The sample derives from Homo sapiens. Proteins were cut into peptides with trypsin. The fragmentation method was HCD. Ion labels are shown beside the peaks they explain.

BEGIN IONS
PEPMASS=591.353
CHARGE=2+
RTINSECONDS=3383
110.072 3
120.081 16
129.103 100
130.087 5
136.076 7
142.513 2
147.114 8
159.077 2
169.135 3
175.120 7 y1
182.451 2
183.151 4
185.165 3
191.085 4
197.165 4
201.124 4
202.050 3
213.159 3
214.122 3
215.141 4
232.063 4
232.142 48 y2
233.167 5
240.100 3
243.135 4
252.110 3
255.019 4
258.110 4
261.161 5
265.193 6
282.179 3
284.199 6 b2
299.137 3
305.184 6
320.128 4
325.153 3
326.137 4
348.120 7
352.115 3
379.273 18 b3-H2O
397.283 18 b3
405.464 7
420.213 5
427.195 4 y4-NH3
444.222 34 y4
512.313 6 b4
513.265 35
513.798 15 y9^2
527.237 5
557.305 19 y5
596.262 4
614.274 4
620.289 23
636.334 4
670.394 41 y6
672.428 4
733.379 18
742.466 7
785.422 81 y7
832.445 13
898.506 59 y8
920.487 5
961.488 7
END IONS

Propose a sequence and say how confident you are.
(ac)-LKIDLLPDGR, firm

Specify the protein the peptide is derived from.
Transcription initiation factor TFIID subunit 7-like (TAF7L, Q5H9L4), residues 129 to 138.

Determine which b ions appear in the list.
b2, b3 and b4.

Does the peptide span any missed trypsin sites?
Cleavage was missed after K2, for a total of 1.

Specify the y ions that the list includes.
y1, y2, y4, y5, y6, y7, y8 and y9.